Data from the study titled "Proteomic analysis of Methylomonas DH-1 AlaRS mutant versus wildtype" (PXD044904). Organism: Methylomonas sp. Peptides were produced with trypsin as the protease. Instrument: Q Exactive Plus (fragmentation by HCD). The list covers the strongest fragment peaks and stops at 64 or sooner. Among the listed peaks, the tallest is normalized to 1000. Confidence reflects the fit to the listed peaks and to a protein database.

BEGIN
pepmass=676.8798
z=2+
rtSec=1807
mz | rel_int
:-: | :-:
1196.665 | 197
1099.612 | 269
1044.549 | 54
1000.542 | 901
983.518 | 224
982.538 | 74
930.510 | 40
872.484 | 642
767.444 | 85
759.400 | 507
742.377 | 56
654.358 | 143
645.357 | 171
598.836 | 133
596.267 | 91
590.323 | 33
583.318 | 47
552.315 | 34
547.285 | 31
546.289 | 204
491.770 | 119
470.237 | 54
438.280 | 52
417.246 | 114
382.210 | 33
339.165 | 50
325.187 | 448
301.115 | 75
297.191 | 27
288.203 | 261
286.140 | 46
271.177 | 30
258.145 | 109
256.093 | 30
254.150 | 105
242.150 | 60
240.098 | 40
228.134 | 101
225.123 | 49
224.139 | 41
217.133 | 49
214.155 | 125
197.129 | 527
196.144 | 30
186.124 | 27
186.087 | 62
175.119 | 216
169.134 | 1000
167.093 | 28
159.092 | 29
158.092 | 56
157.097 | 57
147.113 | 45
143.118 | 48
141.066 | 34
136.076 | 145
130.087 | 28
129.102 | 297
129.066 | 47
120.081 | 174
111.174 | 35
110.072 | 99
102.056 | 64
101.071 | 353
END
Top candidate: GVPVQLNVEEIR [99%]
PTMs: none; Calculated mass: 1351.7460 Da; Precursor error: -0.7 ppm; Intensity explained: 79%; Precursor neutral mass: 1351.745 Da
Labelled peaks:
175.119 → y1 +R
288.203 → y2 +I
417.246 → y3 +E
546.289 → y4 +E
645.357 → y5 +V
759.400 → y6 +N
872.484 → y7 +L
1000.542 → y8 +Q
1099.612 → y9 +V
1196.665 → y10 +P
598.836 → y10^2
157.097 → b2 +GV
254.150 → b3 +P
158.092 → y1-NH3
271.177 → y2-NH3
742.377 → y6-NH3
982.538 → y8-H2O
983.518 → y8-NH3
491.770 → y8-H2O^2
590.323 → y10-NH3^2
129.102 → a2
169.134 → int. VP-CO
197.129 → int. VP
214.155 → int. QL-CO
228.134 → int. VQ
242.150 → int. QL
325.187 → int. PVQ
552.315 → int. PVQLN
101.071 → Imm-Q
102.056 → Imm-E